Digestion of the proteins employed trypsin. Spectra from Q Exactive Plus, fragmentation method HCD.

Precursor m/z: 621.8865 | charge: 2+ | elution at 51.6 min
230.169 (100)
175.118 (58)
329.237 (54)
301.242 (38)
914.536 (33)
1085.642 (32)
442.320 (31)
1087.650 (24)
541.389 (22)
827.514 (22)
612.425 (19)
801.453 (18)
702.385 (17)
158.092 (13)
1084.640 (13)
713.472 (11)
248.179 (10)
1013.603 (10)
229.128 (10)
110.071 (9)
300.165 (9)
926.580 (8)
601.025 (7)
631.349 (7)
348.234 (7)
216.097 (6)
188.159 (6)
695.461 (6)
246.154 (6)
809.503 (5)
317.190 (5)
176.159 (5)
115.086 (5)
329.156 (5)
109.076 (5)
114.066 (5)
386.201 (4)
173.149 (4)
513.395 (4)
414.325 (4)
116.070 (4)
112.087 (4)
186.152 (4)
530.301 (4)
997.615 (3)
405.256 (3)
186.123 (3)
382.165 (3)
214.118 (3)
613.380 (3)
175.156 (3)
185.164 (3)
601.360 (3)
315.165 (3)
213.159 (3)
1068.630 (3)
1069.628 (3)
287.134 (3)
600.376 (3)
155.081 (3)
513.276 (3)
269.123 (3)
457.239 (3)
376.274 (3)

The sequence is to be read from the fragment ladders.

The precursor sits at m/z 621.8865 with charge 2+, so the neutral mass is 1241.758 Da.

y ions: C-terminus first, starting mass water plus a proton (19.018):
y1 175.118: +156.100 = R
y2 246.154: +71.036 = A
y3 317.190: +71.036 = A
y5 530.301: +213.111 = a mass that would fit G + R, or N + V
y6 631.349: +101.048 = T
y7 702.385: +71.036 = A
y8 801.453: +99.068 = V
y9 914.536: +113.083 = L/I
Delta mass, final y ion to intact peptide (MH+): 328.23 = V with the terminal +229.16

Starting from a proton (1.007), the b series reads from the N-terminus:
b1 329.237: +328.230 = V with the terminal +229.16
b2 442.320: +113.083 = L/I
b3 541.389: +99.069 = V
b4 612.425: +71.036 = A
b5 713.472: +101.047 = T
b6 827.514: +114.042 = N
b7 926.580: +99.066 = V
b8 997.615: +71.035 = A
Delta (MH+ - H2O - last b): 227.14 = a mass that would fit A + R, or L/I + N, or Q + V

Assigned peptide (tmt)-VLVATNVAAR, theoretical mass 1241.766 Da. Telling L from I takes more than these masses.

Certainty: 0.99
Fragment ions: 175.118 = y1+, 246.154 = y2+, 317.190 = y3+, 530.301 = y5+, 631.349 = y6+, 702.385 = y7+, 801.453 = y8+, 914.536 = y9+, 329.237 = b1+, 442.320 = b2+, 541.389 = b3+, 612.425 = b4+, 713.472 = b5+, 827.514 = b6+, 926.580 = b7+, 997.615 = b8+, 158.092 = y1-NH3+, 229.128 = y2-NH3+, 300.165 = y3-NH3+, 513.276 = y5-NH3+, 695.461 = b5-H2O+, 809.503 = b6-H2O+, 301.242 = a1+, 414.325 = a2+, 513.395 = a3+, 185.164 = int(LV-CO), 186.123 = int(NV-CO), 213.159 = int(LV), 214.118 = int(NV), 216.097 = int(TN), 269.123 = int(ATN-H2O), 287.134 = int(ATN), 315.165 = int(TNV), 386.201 = int(VATN), 112.087 = Imm-R-NH3, 230.169 = intact tag